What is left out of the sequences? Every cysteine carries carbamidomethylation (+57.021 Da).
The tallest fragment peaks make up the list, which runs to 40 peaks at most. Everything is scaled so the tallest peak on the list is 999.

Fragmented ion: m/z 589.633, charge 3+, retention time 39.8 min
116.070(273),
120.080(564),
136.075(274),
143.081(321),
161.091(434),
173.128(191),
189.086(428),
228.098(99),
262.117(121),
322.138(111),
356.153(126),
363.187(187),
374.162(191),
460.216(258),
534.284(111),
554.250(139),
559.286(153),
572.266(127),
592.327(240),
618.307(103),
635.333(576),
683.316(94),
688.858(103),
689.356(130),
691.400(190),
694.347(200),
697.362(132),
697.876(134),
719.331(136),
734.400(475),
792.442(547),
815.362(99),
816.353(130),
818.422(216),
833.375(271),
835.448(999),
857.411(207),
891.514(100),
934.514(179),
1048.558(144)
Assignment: STGGAPTFNVTVTK(+43.01)TDK
Confidence in the match: 90%
Elemental formula: C75H123N21O28 | Calculated mass: 1765.8846 Da | Matched intensity: 72% | Backbone bonds with an ion: 10 of 16 | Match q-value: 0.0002 | Protein: Profilin-1 (PFN1, P07737) | Neutral mass: 1765.877 Da | Residues the ladder does not order: S1-T2, G3-A5, P6-T7, T15-K17
Annotated peaks:
116.070(273) "n/a",
120.080(564) "immonium F",
136.075(274) "n/a",
143.081(321) "n/a",
161.091(434) "a(2)",
173.128(191) "n/a",
189.086(428) "b(2)",
228.098(99) "b(3)-H2O",
262.117(121) "internal FN",
322.138(111) "n/a",
356.153(126) "b(5)-H2O",
363.187(187) "y(3)",
374.162(191) "b(5)",
460.216(258) "internal PTFN",
534.284(111) "y(4)",
554.250(139) "b(7)-H2O",
559.286(153) "internal PTFNV",
572.266(127) "b(7)",
592.327(240) "n/a",
618.307(103) "y(5)-NH3",
635.333(576) "y(5)",
683.316(94) "n/a",
688.858(103) "y(12)-NH3²⁺",
689.356(130) "y(12)-NH3²⁺ M+1",
691.400(190) "n/a",
694.347(200) "b(14)-NH3²⁺",
697.362(132) "y(12)²⁺",
697.876(134) "n/a",
719.331(136) "b(8)",
734.400(475) "y(6)",
792.442(547) "n/a",
815.362(99) "b(9)-H2O",
816.353(130) "b(9)-NH3",
818.422(216) "y(7)-NH3",
833.375(271) "b(9)",
835.448(999) "y(7)",
857.411(207) "n/a",
891.514(100) "n/a",
934.514(179) "y(8)",
1048.558(144) "y(9)"

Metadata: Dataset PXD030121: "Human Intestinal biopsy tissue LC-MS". Species sampled: Homo sapiens. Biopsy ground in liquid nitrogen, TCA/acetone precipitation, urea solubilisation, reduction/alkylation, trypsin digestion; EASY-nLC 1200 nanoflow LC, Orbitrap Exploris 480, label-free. Sample details: material: colon biopsy tissue; clinical group: severe ulcerative colitis; treatment: none (no infliximab history). Digested with trypsin. The instrument in this experiment was Orbitrap Exploris 480; ions were fragmented by HCD.